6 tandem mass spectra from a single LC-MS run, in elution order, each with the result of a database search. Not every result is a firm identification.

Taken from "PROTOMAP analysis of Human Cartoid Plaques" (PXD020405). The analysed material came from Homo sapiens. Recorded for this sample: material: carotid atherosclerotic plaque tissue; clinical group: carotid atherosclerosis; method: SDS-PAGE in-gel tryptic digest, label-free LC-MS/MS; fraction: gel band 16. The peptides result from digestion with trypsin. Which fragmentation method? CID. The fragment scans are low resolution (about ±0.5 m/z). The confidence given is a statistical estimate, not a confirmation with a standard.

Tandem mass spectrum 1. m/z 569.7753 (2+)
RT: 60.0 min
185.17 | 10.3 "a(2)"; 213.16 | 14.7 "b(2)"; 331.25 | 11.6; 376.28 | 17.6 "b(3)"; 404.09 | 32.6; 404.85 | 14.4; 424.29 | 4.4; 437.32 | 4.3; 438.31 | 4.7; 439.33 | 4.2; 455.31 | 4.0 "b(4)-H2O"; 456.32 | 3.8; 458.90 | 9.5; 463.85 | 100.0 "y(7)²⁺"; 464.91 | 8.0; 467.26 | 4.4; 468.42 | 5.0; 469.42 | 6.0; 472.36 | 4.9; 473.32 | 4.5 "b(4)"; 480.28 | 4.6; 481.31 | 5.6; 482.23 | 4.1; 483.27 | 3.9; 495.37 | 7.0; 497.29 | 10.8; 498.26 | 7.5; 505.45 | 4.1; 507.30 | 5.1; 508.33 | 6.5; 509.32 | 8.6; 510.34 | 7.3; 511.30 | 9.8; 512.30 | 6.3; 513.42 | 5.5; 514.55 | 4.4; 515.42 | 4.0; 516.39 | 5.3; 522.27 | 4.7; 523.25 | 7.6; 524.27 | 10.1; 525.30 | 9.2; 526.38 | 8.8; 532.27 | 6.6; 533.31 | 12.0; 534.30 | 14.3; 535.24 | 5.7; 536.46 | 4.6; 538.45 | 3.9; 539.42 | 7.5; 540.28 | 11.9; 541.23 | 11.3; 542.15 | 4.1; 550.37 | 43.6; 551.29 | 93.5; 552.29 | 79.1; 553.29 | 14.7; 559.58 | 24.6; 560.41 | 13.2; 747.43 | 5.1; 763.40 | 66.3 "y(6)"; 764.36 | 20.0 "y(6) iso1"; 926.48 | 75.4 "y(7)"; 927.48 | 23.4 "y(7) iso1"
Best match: LVYPSC(+71.04)EEK
Probability correct: 0.70
Not ruled out: something else, probability 0.30

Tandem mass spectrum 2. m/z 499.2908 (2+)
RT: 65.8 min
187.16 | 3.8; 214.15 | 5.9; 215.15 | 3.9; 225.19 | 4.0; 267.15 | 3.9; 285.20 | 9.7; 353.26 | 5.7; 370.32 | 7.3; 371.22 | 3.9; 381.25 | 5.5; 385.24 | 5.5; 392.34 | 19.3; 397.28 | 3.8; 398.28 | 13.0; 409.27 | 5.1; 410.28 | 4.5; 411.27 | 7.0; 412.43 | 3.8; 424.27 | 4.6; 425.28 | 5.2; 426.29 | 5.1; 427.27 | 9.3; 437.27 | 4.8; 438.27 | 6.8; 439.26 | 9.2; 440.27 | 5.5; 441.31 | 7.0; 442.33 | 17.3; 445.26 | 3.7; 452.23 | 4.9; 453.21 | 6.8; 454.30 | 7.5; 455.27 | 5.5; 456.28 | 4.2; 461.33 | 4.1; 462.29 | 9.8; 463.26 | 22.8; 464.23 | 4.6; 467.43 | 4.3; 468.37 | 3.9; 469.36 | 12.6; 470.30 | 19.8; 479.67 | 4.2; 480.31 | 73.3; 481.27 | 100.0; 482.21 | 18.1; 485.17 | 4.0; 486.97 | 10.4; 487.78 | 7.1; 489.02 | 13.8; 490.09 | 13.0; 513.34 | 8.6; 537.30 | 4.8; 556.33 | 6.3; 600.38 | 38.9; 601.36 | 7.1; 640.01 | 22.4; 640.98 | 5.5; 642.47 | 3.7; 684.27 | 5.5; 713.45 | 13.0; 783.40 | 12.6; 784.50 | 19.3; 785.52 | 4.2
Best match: no peptide assigned

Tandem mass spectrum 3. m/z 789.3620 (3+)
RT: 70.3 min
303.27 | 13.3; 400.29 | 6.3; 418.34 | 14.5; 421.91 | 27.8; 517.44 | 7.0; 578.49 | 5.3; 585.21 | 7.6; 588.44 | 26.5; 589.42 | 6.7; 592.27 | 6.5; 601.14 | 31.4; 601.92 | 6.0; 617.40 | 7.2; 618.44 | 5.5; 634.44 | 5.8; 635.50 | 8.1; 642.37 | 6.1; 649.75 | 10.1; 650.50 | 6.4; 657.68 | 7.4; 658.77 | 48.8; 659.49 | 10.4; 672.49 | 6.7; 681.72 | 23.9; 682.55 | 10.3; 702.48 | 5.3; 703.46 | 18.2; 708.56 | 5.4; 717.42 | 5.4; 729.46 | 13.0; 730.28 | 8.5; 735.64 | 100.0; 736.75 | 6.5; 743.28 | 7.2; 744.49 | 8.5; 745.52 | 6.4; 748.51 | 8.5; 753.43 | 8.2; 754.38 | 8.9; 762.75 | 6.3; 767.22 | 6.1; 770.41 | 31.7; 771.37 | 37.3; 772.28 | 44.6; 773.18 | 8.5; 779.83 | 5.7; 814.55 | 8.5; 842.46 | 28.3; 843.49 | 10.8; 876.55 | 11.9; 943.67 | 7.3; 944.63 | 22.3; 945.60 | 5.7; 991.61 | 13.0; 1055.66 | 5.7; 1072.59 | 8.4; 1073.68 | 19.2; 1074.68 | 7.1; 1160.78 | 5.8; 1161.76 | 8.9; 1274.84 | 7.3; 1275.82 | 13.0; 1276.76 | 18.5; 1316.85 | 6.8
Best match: unknown

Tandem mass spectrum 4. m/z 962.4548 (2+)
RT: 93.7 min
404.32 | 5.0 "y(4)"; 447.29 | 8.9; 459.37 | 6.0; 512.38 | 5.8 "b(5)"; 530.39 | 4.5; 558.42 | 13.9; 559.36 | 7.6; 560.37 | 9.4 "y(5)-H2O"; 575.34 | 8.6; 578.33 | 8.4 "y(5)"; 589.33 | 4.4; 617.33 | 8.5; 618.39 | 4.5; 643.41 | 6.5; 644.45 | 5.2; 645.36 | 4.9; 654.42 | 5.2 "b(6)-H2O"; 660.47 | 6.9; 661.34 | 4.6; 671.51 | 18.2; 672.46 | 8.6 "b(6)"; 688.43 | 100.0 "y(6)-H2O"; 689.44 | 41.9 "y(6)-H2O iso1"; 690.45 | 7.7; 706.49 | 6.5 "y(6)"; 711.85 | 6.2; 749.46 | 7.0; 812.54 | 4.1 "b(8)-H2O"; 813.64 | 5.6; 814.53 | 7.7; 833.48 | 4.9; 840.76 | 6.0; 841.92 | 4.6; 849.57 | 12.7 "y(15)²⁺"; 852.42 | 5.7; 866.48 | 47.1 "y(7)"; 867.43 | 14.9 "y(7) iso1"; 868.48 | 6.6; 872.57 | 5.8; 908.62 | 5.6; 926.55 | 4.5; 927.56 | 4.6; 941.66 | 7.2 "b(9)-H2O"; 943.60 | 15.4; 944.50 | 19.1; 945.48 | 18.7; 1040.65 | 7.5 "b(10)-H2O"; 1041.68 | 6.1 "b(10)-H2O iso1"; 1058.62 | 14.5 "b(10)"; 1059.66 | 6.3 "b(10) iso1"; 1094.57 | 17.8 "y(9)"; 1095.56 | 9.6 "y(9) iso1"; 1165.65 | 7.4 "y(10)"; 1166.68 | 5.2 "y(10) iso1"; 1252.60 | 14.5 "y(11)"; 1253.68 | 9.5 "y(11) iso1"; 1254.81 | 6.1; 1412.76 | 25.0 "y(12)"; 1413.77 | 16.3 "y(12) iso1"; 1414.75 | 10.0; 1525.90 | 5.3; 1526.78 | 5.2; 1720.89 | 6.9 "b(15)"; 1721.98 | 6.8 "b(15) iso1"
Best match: LLATLC(+57.02)SAEVC(+57.02)QC(+71.04)AEGK
Probability correct: 0.70
Not ruled out: something else, probability 0.30

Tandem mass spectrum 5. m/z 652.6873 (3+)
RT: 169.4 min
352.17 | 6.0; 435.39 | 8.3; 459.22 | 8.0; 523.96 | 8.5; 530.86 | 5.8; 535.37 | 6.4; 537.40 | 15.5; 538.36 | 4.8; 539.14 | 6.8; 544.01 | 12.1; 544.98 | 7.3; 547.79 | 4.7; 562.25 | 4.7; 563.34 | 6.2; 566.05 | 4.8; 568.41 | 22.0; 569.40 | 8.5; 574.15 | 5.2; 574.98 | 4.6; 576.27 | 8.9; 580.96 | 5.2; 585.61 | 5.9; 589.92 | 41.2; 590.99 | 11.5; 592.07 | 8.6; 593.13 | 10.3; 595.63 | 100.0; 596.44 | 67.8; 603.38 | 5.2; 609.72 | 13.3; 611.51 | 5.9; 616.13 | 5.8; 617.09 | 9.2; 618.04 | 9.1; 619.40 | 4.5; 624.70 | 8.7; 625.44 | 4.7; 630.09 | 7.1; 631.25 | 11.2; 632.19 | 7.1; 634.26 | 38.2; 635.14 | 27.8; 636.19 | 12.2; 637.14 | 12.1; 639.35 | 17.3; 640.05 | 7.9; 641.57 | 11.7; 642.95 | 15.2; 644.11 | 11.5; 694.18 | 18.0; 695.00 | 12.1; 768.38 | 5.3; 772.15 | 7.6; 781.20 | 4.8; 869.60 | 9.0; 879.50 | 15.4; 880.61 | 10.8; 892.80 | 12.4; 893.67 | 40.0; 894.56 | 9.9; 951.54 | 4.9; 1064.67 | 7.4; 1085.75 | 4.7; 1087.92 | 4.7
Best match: no confident match

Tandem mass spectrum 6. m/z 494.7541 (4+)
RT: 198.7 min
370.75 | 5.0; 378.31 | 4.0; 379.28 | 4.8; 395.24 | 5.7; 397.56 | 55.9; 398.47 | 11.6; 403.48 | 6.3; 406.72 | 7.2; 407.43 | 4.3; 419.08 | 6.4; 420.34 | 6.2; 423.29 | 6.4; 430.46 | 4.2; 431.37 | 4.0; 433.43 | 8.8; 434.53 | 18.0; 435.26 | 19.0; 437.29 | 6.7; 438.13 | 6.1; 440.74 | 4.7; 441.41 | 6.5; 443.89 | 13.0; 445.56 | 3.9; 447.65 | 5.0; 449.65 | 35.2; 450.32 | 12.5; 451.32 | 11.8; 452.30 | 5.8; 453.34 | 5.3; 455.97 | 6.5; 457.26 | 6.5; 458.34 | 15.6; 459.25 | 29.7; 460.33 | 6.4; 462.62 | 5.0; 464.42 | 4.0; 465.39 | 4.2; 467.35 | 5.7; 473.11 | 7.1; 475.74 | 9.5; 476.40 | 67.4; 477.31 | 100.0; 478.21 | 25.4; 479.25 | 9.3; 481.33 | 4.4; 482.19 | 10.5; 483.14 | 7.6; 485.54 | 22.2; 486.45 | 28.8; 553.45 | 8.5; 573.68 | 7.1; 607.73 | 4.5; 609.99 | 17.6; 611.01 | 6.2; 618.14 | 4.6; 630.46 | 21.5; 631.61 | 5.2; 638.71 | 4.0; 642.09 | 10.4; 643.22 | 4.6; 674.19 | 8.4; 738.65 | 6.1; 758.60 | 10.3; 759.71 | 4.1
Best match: unassigned